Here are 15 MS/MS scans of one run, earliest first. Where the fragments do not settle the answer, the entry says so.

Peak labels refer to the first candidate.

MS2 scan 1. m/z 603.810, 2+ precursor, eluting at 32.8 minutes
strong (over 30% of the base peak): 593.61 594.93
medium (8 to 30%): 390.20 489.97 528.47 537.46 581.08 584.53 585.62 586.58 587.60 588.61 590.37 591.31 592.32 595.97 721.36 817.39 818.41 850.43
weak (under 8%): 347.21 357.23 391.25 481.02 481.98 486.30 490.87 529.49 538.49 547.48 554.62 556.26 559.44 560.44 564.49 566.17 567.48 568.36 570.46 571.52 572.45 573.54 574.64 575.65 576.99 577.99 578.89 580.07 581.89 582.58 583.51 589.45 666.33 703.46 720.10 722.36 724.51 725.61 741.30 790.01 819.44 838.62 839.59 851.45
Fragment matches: 590.37 = b5; 703.46 = b6; 486.30 = y4-H2O; 390.20 = y3 or b3; 817.39 = b7 or y7; 594.93 = p-H2O++
Best hit: MEESILNSKR, less likely; SM[Oxidation]RIDAEQIK, less likely

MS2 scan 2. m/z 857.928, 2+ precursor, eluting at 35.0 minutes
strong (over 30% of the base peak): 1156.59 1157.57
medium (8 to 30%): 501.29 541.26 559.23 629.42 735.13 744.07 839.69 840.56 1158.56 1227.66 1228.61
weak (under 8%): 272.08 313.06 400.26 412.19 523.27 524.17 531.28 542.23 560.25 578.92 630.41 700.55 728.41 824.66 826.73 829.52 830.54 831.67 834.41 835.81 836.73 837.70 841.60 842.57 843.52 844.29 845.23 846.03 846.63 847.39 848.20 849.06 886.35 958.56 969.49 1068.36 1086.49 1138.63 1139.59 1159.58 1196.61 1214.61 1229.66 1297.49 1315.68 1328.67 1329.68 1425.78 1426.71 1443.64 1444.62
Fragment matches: no ion series assigned
Best hit: none found

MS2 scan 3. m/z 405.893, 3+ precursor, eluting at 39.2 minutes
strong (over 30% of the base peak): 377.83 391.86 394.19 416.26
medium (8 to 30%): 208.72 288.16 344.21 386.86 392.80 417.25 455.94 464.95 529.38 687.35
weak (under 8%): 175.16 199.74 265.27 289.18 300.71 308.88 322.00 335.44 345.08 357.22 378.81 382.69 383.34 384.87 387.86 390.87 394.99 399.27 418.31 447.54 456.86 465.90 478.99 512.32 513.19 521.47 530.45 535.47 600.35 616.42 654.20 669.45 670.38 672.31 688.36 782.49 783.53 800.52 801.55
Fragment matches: no ion series assigned
Best hit: none found

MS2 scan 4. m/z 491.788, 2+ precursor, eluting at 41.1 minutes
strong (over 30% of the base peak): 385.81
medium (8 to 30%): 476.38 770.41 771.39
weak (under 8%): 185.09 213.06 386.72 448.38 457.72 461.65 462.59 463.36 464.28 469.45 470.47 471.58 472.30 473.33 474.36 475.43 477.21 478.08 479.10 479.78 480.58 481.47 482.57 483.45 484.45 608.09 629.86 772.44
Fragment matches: no ion series assigned
Best hit: no peptide assigned

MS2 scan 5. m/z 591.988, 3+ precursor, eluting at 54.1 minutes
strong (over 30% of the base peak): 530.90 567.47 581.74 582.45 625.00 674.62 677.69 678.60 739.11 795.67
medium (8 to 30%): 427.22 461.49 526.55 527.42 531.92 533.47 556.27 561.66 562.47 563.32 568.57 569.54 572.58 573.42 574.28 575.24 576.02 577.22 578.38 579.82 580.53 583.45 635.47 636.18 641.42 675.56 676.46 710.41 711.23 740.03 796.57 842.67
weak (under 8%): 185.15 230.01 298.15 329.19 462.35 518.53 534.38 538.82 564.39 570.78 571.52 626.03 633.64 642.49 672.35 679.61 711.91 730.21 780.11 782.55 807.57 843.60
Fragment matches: 461.49 = y7++; 567.47 = y9++; 625.00 = y10++; 674.62 = y11++; 739.11 = y12++; 795.67 = y13++; 530.90 = y13+++; 185.15 = b2; 298.15 = b3; 641.42 = b6; 636.18 = b11++; 427.22 = b4 or b8++; 642.49 = b6 isotope
Best hit: ALLEVDPDFRDSLKR, almost certain

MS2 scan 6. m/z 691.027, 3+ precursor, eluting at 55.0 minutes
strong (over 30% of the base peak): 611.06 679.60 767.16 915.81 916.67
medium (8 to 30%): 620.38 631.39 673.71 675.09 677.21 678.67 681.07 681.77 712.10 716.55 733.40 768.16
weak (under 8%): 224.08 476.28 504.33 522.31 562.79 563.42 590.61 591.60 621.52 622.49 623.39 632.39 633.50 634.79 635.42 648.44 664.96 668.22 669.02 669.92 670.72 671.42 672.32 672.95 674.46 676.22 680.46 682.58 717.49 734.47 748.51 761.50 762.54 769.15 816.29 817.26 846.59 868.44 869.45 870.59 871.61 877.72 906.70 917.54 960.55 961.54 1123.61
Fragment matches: 631.39 = y5; 634.79 = y11++; 716.55 = y12++; 767.16 = y13++; 915.81 = y16++; 611.06 = y16+++; 522.31 = b5-NH3; 712.10 = b13-H2O++; 632.39 = y5 isotope
Best hit: QLPTVTYSAHVQDIGWQK, highly likely

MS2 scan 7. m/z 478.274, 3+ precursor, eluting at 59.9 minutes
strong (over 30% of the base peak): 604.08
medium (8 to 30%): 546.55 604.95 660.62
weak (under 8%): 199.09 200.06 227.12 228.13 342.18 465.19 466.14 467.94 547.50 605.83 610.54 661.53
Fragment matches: no ion series assigned
Best hit: no peptide assigned

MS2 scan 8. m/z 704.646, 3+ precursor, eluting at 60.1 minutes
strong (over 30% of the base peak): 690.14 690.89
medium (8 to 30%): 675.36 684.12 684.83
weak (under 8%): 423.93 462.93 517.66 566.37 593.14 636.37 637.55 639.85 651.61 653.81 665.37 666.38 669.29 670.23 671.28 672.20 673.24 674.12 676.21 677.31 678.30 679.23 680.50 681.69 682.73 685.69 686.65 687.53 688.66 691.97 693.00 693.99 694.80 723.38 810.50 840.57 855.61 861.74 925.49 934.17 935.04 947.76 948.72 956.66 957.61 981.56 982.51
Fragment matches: no ion series assigned
Best hit: not identified

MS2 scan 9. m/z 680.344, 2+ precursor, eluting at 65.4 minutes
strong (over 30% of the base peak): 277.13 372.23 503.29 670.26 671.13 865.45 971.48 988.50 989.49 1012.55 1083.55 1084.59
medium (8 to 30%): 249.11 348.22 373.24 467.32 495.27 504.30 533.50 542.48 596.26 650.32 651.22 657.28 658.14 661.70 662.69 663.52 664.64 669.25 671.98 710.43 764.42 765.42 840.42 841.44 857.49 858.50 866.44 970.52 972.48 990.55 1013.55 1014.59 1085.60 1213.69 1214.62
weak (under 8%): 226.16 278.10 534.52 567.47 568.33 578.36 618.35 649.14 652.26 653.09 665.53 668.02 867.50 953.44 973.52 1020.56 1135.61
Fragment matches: no ion series assigned
Best hit: not identified

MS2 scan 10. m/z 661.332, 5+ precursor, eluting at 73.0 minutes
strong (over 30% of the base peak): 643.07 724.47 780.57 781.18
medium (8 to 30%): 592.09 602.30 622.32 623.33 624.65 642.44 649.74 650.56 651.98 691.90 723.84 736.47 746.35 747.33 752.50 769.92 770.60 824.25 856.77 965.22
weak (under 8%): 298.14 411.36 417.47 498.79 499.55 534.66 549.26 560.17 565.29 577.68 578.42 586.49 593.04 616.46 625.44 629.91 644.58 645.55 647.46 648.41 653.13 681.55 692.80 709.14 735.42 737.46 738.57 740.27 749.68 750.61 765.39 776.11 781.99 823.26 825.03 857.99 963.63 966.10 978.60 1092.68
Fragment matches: 691.90 = y18+++; 746.35 = y19+++; 769.92 = y20+++; 824.25 = y21+++; 856.77 = y22+++; 298.14 = b3; 411.36 = b4; 736.47 = b7; 978.60 = b9-H2O; 592.09 = y15+++ or y10++; 737.46 = b7 isotope
Best hit: AIILPDLPYAYDALEPHIDAETMTLHHDK, highly likely

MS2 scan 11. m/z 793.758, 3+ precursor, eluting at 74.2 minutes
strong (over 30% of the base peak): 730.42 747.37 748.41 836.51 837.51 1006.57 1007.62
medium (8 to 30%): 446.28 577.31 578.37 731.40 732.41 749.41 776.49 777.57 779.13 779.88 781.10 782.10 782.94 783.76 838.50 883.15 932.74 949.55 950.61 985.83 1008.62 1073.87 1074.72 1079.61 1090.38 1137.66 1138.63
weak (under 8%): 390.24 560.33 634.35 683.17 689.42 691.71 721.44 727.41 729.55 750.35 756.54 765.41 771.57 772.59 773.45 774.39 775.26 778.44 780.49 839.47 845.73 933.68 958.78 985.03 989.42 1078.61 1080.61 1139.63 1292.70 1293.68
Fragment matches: 689.42 = y7; 949.55 = y9; 1078.61 = y10; 782.10 = y14++; 883.15 = y16++; 932.74 = y17++; 1090.38 = y20++; 1073.87 = b20++; 780.49 = b14-H2O++
Best hit: ISSDIVSDDKLKEFLGVIADSK, more likely than not

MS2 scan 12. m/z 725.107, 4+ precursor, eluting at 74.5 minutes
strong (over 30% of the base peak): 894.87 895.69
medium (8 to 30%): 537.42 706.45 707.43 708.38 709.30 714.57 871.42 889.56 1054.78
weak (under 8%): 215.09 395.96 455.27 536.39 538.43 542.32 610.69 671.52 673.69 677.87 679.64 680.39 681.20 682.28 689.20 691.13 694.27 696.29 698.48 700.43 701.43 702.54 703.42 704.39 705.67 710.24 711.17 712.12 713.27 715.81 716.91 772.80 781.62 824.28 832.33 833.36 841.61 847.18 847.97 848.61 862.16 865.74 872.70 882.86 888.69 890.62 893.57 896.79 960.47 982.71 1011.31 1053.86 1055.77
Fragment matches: no ion series assigned
Best hit: unidentified

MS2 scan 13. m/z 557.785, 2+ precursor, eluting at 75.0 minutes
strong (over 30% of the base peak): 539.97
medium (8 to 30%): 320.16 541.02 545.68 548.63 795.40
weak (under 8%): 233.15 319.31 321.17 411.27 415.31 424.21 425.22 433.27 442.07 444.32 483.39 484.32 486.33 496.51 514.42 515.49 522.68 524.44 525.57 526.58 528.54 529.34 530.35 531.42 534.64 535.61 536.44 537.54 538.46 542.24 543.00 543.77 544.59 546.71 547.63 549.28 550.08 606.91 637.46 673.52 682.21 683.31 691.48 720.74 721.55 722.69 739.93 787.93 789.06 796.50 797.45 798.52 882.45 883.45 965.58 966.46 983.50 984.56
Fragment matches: 319.31 = y3; 795.40 = y7; 320.16 = b2; 433.27 = b3; 548.63 = p-H2O++
Best hit: RYITDFGDK, about even

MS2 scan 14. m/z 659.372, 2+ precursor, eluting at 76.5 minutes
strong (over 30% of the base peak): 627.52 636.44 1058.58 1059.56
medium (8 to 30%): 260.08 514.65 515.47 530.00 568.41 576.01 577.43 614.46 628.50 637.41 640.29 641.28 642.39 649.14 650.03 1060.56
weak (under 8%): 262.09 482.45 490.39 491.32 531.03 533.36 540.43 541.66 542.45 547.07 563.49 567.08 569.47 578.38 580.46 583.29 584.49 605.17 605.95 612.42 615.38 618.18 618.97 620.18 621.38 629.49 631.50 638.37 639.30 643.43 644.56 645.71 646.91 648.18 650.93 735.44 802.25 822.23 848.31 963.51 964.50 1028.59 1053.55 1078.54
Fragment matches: no ion series assigned
Best hit: none found

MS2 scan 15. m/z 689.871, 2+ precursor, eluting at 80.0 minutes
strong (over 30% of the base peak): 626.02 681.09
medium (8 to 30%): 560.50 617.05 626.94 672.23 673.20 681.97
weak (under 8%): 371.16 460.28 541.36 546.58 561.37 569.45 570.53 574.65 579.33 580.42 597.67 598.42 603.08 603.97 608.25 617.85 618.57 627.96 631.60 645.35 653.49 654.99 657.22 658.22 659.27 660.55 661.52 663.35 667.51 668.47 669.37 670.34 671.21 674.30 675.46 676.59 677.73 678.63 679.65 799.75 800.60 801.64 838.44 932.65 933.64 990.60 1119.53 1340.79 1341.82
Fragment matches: no ion series assigned
Best hit: unknown

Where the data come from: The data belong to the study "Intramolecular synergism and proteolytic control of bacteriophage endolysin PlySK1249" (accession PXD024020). Species in the dataset: Streptococcus agalactiae FSL S3-026 and Streptococcus dysgalactiae subsp. equisimilis SK1249. The study examines how the multidomain architecture of the Streptococcus dysgalactiae phage endolysin PlySK1249 (amidase, LysM binding and CHAP endopeptidase domains) contributes to lysis and how host cell wall proteases cleave it. LC-MS/MS was used for three purposes: peptidoglycan digests from the full enzyme and truncated constructs, gel bands of proteolysed endolysin, and size-exclusion fractions of a cell wall protein extract, to identify the proteases. Peptidoglycan digests were filtered (5 kDa) and C18-desalted; gel bands and FASP-digested fractions were trypsin-digested. Nano-LC C18 reversed phase, data-dependent HCD on Q Exactive Plus or Orbitrap Fusion. The proteins had been digested by trypsin. Fragment masses are of low resolution, good to about 0.5 m/z.